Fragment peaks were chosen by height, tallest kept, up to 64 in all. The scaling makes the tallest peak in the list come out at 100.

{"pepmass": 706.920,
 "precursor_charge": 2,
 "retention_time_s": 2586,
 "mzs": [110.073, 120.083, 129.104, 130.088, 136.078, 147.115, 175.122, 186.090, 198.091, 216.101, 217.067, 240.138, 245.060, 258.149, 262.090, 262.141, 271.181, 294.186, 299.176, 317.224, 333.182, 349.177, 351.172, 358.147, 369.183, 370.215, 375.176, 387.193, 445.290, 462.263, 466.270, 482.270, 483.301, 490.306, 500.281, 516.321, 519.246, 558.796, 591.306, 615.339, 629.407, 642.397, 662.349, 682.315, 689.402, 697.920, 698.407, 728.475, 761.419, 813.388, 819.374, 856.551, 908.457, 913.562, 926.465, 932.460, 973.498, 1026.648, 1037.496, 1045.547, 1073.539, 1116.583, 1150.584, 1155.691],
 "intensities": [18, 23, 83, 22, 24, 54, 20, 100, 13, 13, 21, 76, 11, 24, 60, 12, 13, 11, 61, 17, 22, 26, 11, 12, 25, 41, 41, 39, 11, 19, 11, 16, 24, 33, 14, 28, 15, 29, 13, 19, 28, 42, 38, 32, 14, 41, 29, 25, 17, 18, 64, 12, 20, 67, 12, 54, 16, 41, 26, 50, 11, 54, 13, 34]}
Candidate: EKELGQVIAQGIK (99%)
Modified residues: none; Elemental formula: C62H109N17O20; Monoisotopic mass: 1411.8035 Da; Share of listed intensity explained: 43%; Protein match: DNA mismatch repair protein MutL (mutL, A0A2X0S420); Protein positions: 310-322; Taxon: Brochothrix thermosphacta
Identified fragments: [(147.115, "y1"), (317.224, "y3"), (516.321, "y5"), (629.407, "y6"), (728.475, "y7"), (913.562, "y9"), (1026.648, "y10"), (1155.691, "y11"), (642.397, "y12++"), (258.149, "b2"), (387.193, "b3"), (500.281, "b4"), (129.104, "y1-H2O"), (130.088, "y1-NH3"), (240.138, "b2-H2O"), (369.183, "b3-H2O"), (482.270, "b4-H2O"), (697.920, "precursor-H2O++"), (698.407, "precursor-NH3++"), (299.176, "int(LGQ)"), (370.215, "int(IAQG)")]

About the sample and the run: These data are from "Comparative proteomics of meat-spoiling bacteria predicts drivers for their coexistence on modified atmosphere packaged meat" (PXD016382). Conditions of this sample: material: bacterial cells; medium: meat simulation medium; time: exponential growth phase. Proteolysis was carried out with trypsin. Run on Q Exactive HF-X, fragmented with HCD.